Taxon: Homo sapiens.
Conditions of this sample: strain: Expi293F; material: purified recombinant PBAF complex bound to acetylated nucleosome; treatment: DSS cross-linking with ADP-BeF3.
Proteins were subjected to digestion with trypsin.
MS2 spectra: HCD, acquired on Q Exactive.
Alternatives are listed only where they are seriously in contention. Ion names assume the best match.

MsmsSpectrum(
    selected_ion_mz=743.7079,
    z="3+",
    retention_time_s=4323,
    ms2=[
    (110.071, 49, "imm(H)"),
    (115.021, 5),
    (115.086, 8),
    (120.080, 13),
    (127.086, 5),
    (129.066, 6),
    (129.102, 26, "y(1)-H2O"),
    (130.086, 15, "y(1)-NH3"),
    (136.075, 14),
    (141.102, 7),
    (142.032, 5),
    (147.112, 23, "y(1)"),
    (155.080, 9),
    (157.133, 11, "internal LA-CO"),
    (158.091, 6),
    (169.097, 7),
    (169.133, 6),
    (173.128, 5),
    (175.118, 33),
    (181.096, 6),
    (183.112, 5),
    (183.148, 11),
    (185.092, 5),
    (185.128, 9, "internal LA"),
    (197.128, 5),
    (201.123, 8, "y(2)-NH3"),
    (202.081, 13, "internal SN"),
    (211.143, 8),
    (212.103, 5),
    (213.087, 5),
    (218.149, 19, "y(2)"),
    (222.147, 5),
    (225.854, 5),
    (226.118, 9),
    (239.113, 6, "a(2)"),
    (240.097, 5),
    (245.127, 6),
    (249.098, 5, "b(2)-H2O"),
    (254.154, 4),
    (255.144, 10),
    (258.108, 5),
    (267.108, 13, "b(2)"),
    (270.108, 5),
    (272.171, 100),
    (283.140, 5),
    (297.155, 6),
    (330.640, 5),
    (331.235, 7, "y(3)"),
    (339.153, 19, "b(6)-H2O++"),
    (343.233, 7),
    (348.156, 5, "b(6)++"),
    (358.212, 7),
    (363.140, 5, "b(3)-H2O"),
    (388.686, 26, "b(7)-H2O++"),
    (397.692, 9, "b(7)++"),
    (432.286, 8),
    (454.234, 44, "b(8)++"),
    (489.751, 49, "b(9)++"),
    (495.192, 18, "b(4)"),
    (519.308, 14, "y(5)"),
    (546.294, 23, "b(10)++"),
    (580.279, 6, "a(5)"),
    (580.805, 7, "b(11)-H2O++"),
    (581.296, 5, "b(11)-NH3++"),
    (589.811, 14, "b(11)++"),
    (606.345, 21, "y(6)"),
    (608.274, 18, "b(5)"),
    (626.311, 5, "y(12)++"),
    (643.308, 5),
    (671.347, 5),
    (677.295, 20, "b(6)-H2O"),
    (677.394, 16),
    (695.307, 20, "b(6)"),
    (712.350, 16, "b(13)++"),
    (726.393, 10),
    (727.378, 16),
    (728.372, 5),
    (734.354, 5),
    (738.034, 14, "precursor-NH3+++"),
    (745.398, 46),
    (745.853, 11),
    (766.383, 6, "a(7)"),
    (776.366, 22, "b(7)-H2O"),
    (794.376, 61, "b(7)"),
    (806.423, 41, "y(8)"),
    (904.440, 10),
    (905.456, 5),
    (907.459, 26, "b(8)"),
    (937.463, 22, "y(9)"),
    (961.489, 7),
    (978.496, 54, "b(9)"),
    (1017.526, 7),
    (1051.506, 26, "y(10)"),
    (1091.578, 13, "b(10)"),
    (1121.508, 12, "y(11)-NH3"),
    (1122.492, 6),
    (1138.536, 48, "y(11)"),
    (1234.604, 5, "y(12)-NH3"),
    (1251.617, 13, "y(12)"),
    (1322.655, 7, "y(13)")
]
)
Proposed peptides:
- HENNLSVLAISNMEASSTLAK 0.99
PTMs: none | Elemental formula: C93H157N27O34S | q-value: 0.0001 | From protein: AT-rich interactive domain-containing protein 2 (ARID2, Q68CP9) | Protein's organism: Homo sapiens | Neutral mass: 2228.102 Da | Residues the ladder does not order: H1-E2, E14-A15, S17-T18